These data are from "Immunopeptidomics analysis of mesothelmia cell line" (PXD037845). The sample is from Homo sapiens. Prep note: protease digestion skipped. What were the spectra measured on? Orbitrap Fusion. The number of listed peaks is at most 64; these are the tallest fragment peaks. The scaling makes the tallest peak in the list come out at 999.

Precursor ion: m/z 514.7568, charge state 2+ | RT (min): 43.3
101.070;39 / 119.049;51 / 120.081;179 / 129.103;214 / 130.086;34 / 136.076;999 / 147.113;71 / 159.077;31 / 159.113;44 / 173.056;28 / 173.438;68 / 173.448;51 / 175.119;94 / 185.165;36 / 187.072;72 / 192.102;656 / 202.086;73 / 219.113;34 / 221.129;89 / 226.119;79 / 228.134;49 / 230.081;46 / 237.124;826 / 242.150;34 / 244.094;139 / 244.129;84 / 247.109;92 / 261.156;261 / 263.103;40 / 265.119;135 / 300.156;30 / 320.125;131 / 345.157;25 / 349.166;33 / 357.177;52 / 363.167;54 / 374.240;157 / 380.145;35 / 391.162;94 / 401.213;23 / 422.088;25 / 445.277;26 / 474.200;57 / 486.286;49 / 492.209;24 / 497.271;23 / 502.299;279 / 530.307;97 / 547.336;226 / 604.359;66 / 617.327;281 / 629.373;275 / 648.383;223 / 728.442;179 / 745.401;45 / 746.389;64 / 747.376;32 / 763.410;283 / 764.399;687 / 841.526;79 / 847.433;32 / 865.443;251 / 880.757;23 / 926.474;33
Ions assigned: 147.11 = y1; 261.16 = y2; 374.24 = y3; 445.28 = y4; 502.30 = y5; 617.33 = y6; 764.40 = y7; 865.44 = y8; 265.12 = b2; 129.10 = y1-H2O; 130.09 = y1-NH3; 244.13 = y2-NH3; 746.39 = y7-H2O; 847.43 = y8-H2O; 247.11 = b2-H2O; 237.12 = a2; 173.06 = int(DG); 228.13 = int(LN); 242.15 = int(GAL); 244.09 = int(DGA); 263.10 = int(FD); 320.13 = int(FDG); 357.18 = int(DGAL); 391.16 = int(FDGA); 120.08 = imm(F); 136.08 = imm(Y)
Leading candidate: YTFDGALNK [0.99]
Formula: C47H69N11O15
Calculated monoisotopic mass: 1027.4975 Da
Mass error: +1.5 ppm
Explained intensity: 61%
Protein match: Leukocyte surface antigen CD47 (CD47, Q08722)
Organism: Homo sapiens
Measured neutral mass: 1027.499 Da
Residues whose order the peaks leave open: none